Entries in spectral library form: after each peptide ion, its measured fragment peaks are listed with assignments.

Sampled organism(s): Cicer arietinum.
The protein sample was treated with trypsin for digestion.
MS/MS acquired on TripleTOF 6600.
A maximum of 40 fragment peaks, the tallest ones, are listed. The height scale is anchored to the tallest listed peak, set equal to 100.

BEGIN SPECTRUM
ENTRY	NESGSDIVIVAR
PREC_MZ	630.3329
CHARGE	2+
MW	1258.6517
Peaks
[129.102,12]; [145.061,12] "int SG";
[157.061,12]; [175.121,12] "y1";
[183.151,30]; [185.061,12];
[216.097,27] "a2"; [244.098,27] "b2";
[270.108,18]; [284.093,8];
[345.231,15] "y3"; [347.116,8];
[385.175,12]; [418.190,8];
[428.201,10]; [429.100,8];
[440.139,8]; [456.182,8];
[458.325,8]; [539.230,8];
[555.187,8]; [557.380,23] "y5";
[571.225,12]; [602.245,8];
[606.324,8]; [611.776,8];
[670.470,23] "y6"; [717.313,8];
[766.349,8]; [785.487,12] "y7";
[791.329,8]; [839.864,15];
[840.382,8]; [860.427,8];
[872.528,16] "y8"; [929.536,50] "y9";
[930.554,19]; [980.451,12];
[1016.578,100] "y10"; [1155.599,12]
END SPECTRUM
Conf.: 0.99

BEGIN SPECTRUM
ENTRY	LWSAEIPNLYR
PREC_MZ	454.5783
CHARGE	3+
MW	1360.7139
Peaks
[159.079,7]; [175.118,7] "y1";
[185.128,7]; [288.119,10] "int SAE";
[300.164,7]; [338.184,7] "y2";
[369.192,7] "b3-H2O"; [379.203,7];
[383.195,7]; [405.201,10];
[471.225,7]; [510.263,7];
[511.238,10]; [514.301,7];
[559.282,10] "a5"; [565.305,41] "y4";
[576.277,7]; [587.277,28] "b5";
[645.332,14] "y5-NH3"; [655.341,7];
[662.366,100] "y5"; [663.358,14];
[664.414,3]; [682.349,10] "b6-H2O";
[700.379,10] "b6"; [723.403,14];
[781.354,3]; [836.476,3];
[887.445,3] "y7-NH3"; [904.484,3] "y7";
[1380.312,3]
END SPECTRUM
Conf.: 0.99